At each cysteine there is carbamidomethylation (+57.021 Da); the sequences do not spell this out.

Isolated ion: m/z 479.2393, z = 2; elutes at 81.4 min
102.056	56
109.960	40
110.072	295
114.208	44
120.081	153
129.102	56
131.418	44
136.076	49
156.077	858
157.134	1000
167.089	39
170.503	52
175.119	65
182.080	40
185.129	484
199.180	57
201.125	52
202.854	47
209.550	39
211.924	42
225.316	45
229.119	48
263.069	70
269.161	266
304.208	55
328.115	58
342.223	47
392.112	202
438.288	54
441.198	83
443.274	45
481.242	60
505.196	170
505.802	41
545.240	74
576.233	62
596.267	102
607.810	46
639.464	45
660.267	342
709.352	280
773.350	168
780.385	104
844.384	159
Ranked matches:
1) LALDM(+15.99)EIH	0.99
Mods: oxidation on M5 | Formula: C41H68N10O14S | Precursor mass error: +0.3 ppm | Backbone bonds with an ion: 6 of 7 | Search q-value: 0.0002 | Neutral mass: 956.464 Da | Peptide ends: one end was not made by the enzyme | Stretches of unproven order: M5-E6
Marked peaks: [(102.056, "immonium E"), (110.072, "immonium H"), (156.077, "y1"), (157.134, "a2"), (185.129, "b2"), (201.125, "internal-LD-CO"), (229.119, "internal-LD"), (263.069, "internal-DM(+15.99)"), (269.161, "y2"), (392.112, "internal-DM(+15.99)E"), (481.242, "y4-CH4SO"), (505.196, "internal-LDM(+15.99)E"), (545.240, "y4"), (596.267, "y5-CH4SO"), (660.267, "y5"), (709.352, "y6-CH4SO"), (773.350, "y6"), (780.385, "y7-CH4SO"), (844.384, "y7")]

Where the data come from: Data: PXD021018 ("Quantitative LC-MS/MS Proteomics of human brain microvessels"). organism=Homo sapiens. The proteins had been digested by trypsin. Instrument and fragmentation method: Q Exactive HF, HCD.